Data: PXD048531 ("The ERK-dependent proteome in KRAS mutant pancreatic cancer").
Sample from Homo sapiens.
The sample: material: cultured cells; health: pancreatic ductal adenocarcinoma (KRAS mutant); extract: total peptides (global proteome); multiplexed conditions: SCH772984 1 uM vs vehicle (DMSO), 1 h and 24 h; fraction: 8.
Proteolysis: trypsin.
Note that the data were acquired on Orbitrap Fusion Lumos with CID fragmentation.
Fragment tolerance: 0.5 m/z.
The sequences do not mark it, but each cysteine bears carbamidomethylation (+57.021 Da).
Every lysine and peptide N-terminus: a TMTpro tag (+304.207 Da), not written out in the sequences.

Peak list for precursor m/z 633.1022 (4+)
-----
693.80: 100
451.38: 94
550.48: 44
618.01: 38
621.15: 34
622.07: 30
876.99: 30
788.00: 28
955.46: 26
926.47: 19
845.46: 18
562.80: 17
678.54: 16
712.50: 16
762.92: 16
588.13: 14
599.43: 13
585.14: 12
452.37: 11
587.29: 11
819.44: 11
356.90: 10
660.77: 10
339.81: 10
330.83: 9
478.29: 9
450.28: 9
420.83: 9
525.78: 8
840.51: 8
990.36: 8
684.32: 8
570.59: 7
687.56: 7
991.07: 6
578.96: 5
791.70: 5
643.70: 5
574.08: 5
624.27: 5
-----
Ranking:
#1 FFLQDPQSQELDVQVK [99%]
Modifications: only the fixed ones
Calculated monoisotopic mass: 2528.3772 Da
Backbone bonds with an ion: 10 of 15
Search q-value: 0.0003
Protein: Extended synaptotagmin-1 (ESYT1, Q9BSJ8)
Location: 531-546
Neutral mass: 2528.380 Da
Labelled peaks:
451.38	y1
550.48	y2
876.99	b12^2
788.00	y11^2
955.46	b5
926.47	b13^2
845.46	y12^2
678.54	y3
712.50	b3
762.92	b10^2
599.43	b2
819.44	b11^2
356.90	b3^2
339.81	y3^2
478.29	b5^2
420.83	b4^2
840.51	b4